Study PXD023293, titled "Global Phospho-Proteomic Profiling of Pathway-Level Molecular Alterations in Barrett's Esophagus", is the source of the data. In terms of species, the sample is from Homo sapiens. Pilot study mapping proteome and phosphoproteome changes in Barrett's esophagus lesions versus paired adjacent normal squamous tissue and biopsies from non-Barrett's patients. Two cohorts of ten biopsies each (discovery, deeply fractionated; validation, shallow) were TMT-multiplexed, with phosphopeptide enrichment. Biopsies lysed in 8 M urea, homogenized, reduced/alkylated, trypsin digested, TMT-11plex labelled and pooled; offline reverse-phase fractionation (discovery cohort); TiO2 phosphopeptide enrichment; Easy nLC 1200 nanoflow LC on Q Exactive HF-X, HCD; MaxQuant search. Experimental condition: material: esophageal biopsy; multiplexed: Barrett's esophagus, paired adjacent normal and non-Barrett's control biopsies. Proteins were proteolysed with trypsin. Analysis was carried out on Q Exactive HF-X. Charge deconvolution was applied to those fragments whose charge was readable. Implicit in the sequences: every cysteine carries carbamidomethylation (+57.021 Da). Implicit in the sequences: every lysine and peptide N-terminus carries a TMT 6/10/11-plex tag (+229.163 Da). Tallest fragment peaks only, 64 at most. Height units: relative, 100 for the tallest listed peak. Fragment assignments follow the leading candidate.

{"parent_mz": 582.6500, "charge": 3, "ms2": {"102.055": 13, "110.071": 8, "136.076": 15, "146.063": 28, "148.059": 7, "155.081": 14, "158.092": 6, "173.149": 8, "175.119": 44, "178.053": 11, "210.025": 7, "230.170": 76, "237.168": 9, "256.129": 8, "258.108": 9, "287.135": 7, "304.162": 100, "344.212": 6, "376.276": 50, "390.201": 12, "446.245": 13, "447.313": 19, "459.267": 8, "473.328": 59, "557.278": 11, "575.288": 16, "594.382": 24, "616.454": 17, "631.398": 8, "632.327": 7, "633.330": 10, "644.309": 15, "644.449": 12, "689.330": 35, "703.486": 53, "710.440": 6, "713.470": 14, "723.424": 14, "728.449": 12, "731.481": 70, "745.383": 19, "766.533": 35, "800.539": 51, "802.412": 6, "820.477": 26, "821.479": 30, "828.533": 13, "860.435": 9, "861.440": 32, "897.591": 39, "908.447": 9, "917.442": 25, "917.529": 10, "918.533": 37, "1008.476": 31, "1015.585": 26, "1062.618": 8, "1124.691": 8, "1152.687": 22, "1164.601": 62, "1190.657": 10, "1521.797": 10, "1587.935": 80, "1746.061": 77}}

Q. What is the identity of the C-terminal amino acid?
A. K (lysine).

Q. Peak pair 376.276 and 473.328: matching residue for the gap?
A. Observed 97.052, residue mass 97.053, matched to proline (P).

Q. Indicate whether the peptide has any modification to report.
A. No modifications to list.

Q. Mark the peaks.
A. 102.055: imm E; 230.170: whole tag; 237.168: y2^2+; 376.276: y1; 446.245: b2; 473.328: y2; 557.278: b3-H2O; 575.288: b3; 631.398: y4; 689.330: b4; 710.440: y5-H2O; 728.449: y5; 802.412: b5; 917.442: b6

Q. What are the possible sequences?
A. TDENIDTPGTPK
Chance of being right: 0.99

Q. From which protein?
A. Aftiphilin (AFTPH, Q6ULP2), residues 608 to 619.

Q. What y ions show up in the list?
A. y1, y2, y4 and y5.

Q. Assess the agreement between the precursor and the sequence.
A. Theoretical m/z 582.6489; mass error +1.9 ppm.